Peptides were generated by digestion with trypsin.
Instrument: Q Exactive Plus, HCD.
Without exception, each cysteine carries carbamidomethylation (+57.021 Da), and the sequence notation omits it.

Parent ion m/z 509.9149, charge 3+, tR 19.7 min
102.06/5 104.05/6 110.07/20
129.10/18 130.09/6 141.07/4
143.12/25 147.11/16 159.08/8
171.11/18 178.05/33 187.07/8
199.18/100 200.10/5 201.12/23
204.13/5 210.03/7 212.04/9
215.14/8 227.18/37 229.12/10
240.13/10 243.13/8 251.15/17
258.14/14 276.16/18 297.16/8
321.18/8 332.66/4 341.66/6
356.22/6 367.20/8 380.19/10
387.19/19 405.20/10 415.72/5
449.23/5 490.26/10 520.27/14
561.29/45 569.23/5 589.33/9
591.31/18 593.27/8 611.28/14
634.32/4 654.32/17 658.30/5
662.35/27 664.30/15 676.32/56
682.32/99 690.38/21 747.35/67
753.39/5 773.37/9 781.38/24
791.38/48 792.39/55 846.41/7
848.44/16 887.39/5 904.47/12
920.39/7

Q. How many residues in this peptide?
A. The peptide has 15 residues.

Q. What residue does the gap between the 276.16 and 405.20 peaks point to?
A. The distance between the peaks is 129.04, which fits the residue mass of glutamate (E), 129.04.

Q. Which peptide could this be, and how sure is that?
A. LHESSGAVAN(deam)GVEEK
How sure: confident

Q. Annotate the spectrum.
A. 102.06 immonium E; 110.07 immonium H; 129.10 y1-H2O; 130.09 y1-NH3; 143.12 internal AV-CO; 147.11 y1; 159.08 internal AN(deam)-CO; 171.11 internal AV; 187.07 internal AN(deam); 201.12 internal VE-CO; 229.12 internal VE; 251.15 b2; 258.14 y2-H2O; 276.16 y2; 332.66 b7-H2O^2+; 341.66 b7^2+; 380.19 b3; 387.19 y3-H2O; 405.20 y3; 561.29 y5; 593.27 b6-H2O; 611.28 b6; 654.32 a7; 658.30 y6-H2O; 664.30 b7-H2O; 676.32 y6; 682.32 b7; 747.35 y7; 753.39 a8; 781.38 b8; 846.41 y8

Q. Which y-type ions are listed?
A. y1, y2, y3, y5, y6, y7 and y8.

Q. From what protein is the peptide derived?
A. Septin-9 isoform b (A0A480MI58), residues 735 to 749; it is shared, with other genes numbering 12.